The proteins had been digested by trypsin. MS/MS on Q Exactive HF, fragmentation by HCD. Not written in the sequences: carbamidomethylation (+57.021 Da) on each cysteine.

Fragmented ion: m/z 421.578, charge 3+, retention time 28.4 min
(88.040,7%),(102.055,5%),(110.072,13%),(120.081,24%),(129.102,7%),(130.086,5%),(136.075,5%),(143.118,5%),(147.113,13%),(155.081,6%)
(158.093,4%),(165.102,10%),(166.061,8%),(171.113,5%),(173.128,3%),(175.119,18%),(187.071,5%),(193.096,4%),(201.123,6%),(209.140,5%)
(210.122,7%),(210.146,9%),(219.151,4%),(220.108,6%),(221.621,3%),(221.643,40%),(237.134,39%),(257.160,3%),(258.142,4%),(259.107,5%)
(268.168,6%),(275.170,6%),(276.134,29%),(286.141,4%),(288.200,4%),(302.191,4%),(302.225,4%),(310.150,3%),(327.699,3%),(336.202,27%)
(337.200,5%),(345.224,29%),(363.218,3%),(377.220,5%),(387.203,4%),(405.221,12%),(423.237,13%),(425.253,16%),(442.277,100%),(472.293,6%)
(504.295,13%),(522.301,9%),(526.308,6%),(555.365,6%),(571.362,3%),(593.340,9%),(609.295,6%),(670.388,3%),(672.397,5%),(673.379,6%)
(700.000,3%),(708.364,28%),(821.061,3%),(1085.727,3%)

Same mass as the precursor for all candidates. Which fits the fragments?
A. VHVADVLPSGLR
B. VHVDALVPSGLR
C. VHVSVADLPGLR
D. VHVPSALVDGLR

Final answer: C, VHVSVADLPGLR. Number of matched b and y ions: 5 for A, 5 for B, 13 for C and 6 for D.

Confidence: 99%
Peak identities:
175.119  y(1) +R
288.200  y(2) +L
345.224  y(3) +G
442.277  y(4) +P
221.643  y(4)²⁺
555.365  y(5) +L
670.388  y(6) +D
237.134  b(2) +VH
336.202  b(3) +V
423.237  b(4) +S
522.301  b(5) +V
593.340  b(6) +A
708.364  b(7) +D
158.093  y(1)-NH3
425.253  y(4)-NH3
405.221  b(4)-H2O
504.295  b(5)-H2O
209.140  a(2)
143.118  VA-CO internal
155.081  PG internal
171.113  VA internal
187.071  AD internal
258.142  SVA internal
268.168  LPG internal
286.141  VAD internal
88.040  imm(D)
110.072  imm(H)